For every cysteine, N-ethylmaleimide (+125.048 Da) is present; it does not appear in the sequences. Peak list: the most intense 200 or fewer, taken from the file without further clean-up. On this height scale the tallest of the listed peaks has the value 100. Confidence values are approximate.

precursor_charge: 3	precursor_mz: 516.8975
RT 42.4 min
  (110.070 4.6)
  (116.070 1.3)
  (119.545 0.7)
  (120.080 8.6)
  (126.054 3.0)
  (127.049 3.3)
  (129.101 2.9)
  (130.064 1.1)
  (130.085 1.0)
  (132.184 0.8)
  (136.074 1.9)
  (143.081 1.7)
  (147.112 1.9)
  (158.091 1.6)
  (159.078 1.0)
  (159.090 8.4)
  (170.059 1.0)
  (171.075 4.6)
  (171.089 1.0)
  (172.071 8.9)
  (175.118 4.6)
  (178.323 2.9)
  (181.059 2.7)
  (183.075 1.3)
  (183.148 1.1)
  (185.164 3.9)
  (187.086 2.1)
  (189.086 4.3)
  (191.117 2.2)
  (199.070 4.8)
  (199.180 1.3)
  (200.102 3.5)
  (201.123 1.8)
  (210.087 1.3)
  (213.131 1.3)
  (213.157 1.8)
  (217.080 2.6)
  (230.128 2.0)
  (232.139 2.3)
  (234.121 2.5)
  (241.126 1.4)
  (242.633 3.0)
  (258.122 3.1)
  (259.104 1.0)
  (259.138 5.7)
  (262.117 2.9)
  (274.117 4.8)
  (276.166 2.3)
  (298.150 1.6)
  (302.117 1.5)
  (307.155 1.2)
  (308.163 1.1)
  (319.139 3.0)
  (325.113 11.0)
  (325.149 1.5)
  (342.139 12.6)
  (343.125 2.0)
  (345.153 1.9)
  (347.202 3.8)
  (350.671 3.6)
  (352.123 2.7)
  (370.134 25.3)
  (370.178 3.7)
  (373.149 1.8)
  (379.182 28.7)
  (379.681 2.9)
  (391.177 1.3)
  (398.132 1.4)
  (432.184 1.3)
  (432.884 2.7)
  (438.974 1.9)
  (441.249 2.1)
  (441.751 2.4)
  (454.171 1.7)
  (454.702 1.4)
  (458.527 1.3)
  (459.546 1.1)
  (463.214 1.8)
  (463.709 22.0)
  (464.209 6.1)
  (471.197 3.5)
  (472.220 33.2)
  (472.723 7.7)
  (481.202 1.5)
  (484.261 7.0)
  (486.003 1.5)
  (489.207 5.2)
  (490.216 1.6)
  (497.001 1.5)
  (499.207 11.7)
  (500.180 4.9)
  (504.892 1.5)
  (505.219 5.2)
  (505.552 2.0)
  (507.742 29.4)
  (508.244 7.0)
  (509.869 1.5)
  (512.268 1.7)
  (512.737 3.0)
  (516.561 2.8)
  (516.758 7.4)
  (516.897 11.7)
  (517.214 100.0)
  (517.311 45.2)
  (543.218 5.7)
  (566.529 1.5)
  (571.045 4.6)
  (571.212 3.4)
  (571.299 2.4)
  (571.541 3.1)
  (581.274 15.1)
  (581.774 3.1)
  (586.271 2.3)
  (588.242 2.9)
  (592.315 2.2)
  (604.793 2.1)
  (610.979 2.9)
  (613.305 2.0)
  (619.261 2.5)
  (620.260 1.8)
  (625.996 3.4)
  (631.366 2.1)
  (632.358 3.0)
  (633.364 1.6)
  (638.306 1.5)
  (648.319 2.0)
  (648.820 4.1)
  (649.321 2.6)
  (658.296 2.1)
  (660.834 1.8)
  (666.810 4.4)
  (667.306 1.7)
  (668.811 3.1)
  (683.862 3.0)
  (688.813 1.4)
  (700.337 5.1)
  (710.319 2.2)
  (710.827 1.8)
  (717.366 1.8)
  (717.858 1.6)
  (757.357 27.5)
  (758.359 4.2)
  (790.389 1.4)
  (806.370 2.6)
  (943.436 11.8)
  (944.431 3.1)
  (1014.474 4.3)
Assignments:
y_1 +R	175.118
y_2 +T	276.166
y_3 +A	347.202
y_4 +H	484.261
y_4++	242.633
y_5 +E	613.305
y_5++	307.155
y_6 +S	700.337
y_6++	350.671
y_7 +G	757.357
y_7++	379.182
y_8 +W	943.436
y_8++	472.220
y_9 +A	1014.474
y_9++	507.742
y_10++ +F	581.274
y_12++ +GN	666.810
y_13++ +S	710.319
b_2 +ES	217.080
y_1-NH3	158.091
y_2-NH3	259.138
y_4-NH3++	234.121
y_5-H2O++	298.150
y_7-H2O++	370.178
y_8-H2O++	463.214
y_8-NH3++	463.709
y_12-NH3++	658.296
b_2-H2O	199.070
b_4-H2O	370.134
b_6-H2O	588.242
a_2	189.086
precursor+++	516.897
internal GN	172.071
internal AW-CO	230.128
internal AW	258.122
internal SGN	259.104
internal NF	262.117
internal GNF	319.139
immonium H	110.070
immonium F	120.080
immonium W	159.090
y_7++ M+1	379.681
y_8-NH3++ M+1	464.209
y_8++ M+1	472.723
y_9++ M+1	508.244
y_10++ M+1	581.774
y_12++ M+1	667.306
y_13++ M+1	710.827
y_7 M+1	758.359
y_8 M+1	944.431
Match: ESGNFAWGSEHATR
How sure: very strong, 99%
PTMs: none
Calculated mass: 1547.6753 Da
Precursor mass error: -3.0 ppm
Matched intensity: 48%
Measured neutral mass: 1547.671 Da
Cleavage: one end was not made by the enzyme
Order not shown by the fragments: G3-N4

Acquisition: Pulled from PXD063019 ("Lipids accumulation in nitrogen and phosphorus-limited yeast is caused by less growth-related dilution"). Species in the dataset: Yarrowia lipolytica and Rhodotorula toruloides. Sample details: strain: IFO0880; material: cells; method: label-free data-dependent acquisition, Orbitrap Fusion Lumos. The protease used was trypsin. Fragmented using HCD.